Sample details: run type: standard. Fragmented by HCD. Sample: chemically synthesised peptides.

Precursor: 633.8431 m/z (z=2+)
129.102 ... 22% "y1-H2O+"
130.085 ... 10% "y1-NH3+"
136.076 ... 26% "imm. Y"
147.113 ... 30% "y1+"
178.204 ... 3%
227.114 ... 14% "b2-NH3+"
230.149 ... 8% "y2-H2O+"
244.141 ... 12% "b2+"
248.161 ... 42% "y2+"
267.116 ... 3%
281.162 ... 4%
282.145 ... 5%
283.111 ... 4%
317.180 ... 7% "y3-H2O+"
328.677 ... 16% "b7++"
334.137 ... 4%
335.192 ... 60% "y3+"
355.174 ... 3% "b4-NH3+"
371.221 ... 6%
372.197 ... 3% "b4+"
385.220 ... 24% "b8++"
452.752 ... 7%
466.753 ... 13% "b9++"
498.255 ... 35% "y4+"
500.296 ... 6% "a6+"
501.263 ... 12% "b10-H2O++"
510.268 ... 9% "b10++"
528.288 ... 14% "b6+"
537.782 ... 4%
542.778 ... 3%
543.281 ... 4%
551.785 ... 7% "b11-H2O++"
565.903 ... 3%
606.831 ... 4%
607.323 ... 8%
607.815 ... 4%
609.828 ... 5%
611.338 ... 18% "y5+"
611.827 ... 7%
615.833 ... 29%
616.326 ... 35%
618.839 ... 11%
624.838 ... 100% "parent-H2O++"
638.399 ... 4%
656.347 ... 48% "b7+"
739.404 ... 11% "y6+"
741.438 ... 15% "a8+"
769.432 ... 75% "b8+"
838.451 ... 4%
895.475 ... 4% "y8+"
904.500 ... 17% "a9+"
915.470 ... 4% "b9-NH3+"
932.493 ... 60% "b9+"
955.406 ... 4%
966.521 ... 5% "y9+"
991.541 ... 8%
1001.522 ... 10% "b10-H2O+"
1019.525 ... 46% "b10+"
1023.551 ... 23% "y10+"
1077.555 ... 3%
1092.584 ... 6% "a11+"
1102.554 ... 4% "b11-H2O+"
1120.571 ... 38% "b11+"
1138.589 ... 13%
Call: SRGAGVQLYSTK
Confidence: near certain
PTMs: none
Molecular formula: C54H91N17O18
Precursor error: -0.9 ppm
Explained intensity: 82%
Bond coverage: 9 of 11
Neutral mass: 1265.672 Da
Residues the ladder does not order: S1-R2, G5-V6